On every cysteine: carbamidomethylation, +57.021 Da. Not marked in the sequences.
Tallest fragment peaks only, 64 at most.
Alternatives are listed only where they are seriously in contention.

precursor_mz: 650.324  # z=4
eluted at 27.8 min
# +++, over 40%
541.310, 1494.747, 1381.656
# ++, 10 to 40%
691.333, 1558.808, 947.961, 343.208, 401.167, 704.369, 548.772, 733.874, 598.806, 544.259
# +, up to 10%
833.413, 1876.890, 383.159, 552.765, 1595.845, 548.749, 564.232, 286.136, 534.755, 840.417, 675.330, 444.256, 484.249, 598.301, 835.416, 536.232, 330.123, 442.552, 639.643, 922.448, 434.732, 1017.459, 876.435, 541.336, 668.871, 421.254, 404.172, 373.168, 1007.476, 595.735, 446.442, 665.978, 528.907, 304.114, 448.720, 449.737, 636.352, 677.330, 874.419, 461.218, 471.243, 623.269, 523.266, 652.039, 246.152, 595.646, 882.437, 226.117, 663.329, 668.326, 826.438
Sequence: LSHAHGGVHAEVEGIPSSEYPTPAR (confidence 99%)
Calculated mass: 2597.2623 Da
Cleavages seen: 13 of 24
Precursor neutral mass: 2597.267 Da
What each peak is:
- y2, 246.15
- y3, 343.21
- y4, 444.26
- y5, 541.31
- y6, 704.37
- y7, 833.41
- y9, 1007.48
- y10^2, 552.77
- b9^2, 448.72
- b10^2, 484.25
- b11^2, 548.77
- b12^2, 598.30
- b14, 1381.66
- b14^2, 691.33
- b14^3, 461.22
- b15, 1494.75
- b19^2, 947.96
- y10-NH3^2, 544.26
- b18-H2O^2, 874.42
- b19-H2O, 1876.89
- internal SSE, 304.11
- internal PSSE, 401.17
- internal PSSEY, 564.23

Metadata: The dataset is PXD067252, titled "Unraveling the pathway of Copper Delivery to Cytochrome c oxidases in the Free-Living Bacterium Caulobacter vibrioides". The biological source of the sample is Caulobacter vibrioides NA1000. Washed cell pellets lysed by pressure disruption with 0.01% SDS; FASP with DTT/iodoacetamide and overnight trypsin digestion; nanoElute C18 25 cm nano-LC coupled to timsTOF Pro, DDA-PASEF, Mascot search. Sample details: strain: NA1000; material: whole cells. The proteins had been digested by trypsin. Instrument of acquisition: timsTOF Pro.